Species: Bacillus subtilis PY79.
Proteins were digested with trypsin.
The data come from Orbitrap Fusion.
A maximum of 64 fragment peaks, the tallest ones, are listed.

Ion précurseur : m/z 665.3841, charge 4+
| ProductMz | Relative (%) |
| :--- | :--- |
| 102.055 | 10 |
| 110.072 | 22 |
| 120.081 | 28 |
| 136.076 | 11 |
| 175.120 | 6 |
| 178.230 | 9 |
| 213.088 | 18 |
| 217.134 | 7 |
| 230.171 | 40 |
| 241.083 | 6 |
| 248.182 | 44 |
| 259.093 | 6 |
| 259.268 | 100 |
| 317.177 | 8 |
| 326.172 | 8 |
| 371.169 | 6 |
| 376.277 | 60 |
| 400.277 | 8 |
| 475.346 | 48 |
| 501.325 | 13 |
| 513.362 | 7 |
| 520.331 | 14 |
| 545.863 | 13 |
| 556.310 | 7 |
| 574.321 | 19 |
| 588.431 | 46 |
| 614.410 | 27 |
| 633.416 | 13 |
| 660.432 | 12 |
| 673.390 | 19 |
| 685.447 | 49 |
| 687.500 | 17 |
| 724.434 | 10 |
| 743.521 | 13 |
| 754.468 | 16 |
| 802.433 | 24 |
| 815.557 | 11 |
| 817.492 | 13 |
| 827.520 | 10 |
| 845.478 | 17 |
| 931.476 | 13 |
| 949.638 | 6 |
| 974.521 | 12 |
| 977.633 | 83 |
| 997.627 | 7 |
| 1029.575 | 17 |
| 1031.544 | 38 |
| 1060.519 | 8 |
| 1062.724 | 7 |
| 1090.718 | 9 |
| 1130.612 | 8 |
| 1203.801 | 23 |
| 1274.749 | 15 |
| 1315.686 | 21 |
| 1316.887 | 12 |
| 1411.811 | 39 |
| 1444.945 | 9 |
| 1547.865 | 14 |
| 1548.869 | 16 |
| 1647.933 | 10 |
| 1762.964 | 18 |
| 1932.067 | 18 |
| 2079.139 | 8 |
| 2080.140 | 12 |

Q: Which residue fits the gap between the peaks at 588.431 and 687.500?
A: A difference of 99.069 is observed; it matches valine (V), residue mass 99.068.

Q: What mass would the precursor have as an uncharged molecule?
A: 2657.507 Da, the result of (m/z minus 1.00728) times 4.

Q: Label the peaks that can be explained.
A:
376.277 → y1
475.346 → y2
588.431 → y3
687.500 → y4
815.557 → y6
400.277 → b2
501.325 → b3
614.410 → b4
685.447 → b5
845.478 → b6
974.521 → b7
1031.544 → b8
1130.612 → b9
1315.686 → b11
102.055 → immonium E
120.081 → immonium F
230.171 → intact tag

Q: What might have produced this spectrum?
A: [TMT6plex]-AVTLAC[Carbamidomethyl]EGVNAGIGGPFGAVIVK[TMT6plex]
Chance of being right: 99%

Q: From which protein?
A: Guanine deaminase (guaD, O34598), residues 10 to 32.